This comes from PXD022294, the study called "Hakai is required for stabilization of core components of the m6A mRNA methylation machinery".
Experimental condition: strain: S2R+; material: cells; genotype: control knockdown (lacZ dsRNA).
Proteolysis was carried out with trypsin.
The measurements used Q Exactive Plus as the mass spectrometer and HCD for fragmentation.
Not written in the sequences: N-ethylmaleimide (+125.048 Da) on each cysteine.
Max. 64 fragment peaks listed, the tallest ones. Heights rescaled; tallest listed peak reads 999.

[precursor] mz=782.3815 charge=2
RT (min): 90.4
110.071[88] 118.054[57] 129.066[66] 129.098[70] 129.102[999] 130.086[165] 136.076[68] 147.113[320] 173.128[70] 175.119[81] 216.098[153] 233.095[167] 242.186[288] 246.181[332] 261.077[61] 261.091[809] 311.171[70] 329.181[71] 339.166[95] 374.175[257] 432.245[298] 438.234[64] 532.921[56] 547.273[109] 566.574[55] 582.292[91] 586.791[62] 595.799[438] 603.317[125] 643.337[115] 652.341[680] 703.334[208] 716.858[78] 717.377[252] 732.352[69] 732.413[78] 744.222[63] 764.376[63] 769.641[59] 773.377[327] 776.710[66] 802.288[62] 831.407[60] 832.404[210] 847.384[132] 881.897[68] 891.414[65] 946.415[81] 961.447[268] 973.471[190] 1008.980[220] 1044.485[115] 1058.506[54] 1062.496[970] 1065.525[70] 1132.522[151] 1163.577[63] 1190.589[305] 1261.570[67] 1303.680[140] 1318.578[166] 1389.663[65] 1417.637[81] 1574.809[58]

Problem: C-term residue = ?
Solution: Lysine (K)

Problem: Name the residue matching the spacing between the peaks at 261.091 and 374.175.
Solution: The gap comes to 113.084. The residue that fits is leucine or isoleucine (L/I), residue mass 113.084.

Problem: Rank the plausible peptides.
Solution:
- MEIKTEDGLDGEVK: near certain

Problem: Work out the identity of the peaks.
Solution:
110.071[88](n/a) 118.054[57](n/a) 129.066[66](n/a) 129.098[70](n/a) 129.102[999](y1-18) 130.086[165](y1-17) 136.076[68](n/a) 147.113[320](y1) 173.128[70](n/a) 175.119[81](n/a) 216.098[153](n/a) 233.095[167](a2) 242.186[288](internal IK) 246.181[332](y2) 261.077[61](n/a) 261.091[809](b2) 311.171[70](n/a) 329.181[71](n/a) 339.166[95](n/a) 374.175[257](b3) 432.245[298](y4) 438.234[64](n/a) 532.921[56](n/a) 547.273[109](y5) 566.574[55](n/a) 582.292[91](n/a) 586.791[62](y11-18^2) 595.799[438](y11^2) 603.317[125](b5) 643.337[115](n/a) 652.341[680](y12^2) 703.334[208](n/a) 716.858[78](y13^2) 717.377[252](y7) 732.352[69](n/a) 732.413[78](n/a) 744.222[63](n/a) 764.376[63](n/a) 769.641[59](n/a) 773.377[327](precursor-18^2) 776.710[66](n/a) 802.288[62](n/a) 831.407[60](n/a) 832.404[210](y8) 847.384[132](b7) 881.897[68](n/a) 891.414[65](n/a) 946.415[81](n/a) 961.447[268](y9) 973.471[190](n/a) 1008.980[220](n/a) 1044.485[115](y10-18) 1058.506[54](n/a) 1062.496[970](y10) 1065.525[70](n/a) 1132.522[151](b10) 1163.577[63](n/a) 1190.589[305](y11) 1261.570[67](n/a) 1303.680[140](y12) 1318.578[166](b12) 1389.663[65](n/a) 1417.637[81](n/a) 1574.809[58](n/a)

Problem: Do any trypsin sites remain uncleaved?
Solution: Cleavage was missed after K4, for a total of 1.

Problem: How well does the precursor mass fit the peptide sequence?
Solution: Since the calculated m/z is 782.3822, the error works out to -0.9 ppm.

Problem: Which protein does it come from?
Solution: histone acetyltransferase (nej, M9MS40), residues 1612 to 1625.